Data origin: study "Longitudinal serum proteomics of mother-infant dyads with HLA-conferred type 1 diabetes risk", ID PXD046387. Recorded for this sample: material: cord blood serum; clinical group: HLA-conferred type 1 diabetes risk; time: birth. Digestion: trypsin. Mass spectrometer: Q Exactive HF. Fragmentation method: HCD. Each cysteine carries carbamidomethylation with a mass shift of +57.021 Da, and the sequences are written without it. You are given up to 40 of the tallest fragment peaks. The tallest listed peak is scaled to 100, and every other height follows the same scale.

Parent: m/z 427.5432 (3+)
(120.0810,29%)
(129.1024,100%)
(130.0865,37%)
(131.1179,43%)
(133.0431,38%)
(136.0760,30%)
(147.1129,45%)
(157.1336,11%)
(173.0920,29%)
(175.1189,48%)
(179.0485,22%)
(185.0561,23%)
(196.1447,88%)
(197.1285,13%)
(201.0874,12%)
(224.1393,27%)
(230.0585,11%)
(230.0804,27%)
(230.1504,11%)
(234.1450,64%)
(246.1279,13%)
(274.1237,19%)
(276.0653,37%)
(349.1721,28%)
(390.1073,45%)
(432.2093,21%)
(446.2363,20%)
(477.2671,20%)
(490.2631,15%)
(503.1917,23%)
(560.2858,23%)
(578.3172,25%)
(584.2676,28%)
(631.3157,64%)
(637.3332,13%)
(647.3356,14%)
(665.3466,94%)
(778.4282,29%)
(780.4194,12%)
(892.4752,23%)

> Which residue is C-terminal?
Lysine, symbol K.

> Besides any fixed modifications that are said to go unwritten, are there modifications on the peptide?
Yes. Mods: deamidation on N9.

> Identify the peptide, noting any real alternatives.
  LCDNLSTKN(deam)SK - near certain, 99%

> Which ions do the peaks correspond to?
* 129.10 = y1-H2O
* 130.09 = y1-NH3
* 133.04 = immonium C(cam)
* 147.11 = y1
* 234.15 = y2
* 246.13 = a2
* 274.12 = b2
* 349.17 = y3
* 390.11 = CDN internal
* 432.21 = STKN(deam) internal
* 477.27 = y4
* 503.19 = b4
* 578.32 = y5
* 584.27 = y10^2+
* 647.34 = y6-H2O
* 665.35 = y6
* 778.43 = y7
* 892.48 = y8

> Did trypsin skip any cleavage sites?
1, located after K8.

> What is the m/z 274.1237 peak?
m/z 274.1237: b2, the first 2 residues (LC), charge 1+.